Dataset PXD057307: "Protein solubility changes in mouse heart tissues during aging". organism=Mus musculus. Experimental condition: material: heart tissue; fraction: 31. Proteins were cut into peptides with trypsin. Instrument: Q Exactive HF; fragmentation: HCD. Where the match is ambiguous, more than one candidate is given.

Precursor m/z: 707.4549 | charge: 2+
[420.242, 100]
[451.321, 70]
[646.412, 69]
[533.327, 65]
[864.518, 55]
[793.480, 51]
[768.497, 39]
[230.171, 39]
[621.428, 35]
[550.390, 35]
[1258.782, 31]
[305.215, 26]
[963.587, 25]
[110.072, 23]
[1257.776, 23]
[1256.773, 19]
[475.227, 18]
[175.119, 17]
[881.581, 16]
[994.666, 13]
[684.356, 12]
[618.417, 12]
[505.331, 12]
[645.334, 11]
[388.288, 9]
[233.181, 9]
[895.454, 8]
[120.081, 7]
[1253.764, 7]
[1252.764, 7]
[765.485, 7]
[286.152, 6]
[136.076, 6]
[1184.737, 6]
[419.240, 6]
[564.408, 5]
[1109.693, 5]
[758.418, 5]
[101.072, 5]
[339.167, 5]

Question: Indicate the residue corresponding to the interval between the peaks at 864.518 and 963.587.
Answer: The distance between the peaks is 99.069, which fits the residue mass of valine (V), 99.068.

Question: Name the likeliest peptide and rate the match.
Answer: (+304.21)-DIIFAVK(+304.21)
Confidence: very strong

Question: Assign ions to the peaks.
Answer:
420.242  b1
451.321  y1
646.412  b3
533.327  b2
864.518  b5
793.480  b4
768.497  y4
621.428  y3
550.390  y2
305.215  cleaved tag
963.587  b6
881.581  y5
994.666  y6
618.417  a3
505.331  a2
120.081  Imm-F
765.485  a4

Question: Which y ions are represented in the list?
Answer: y1, y2, y3, y4, y5 and y6.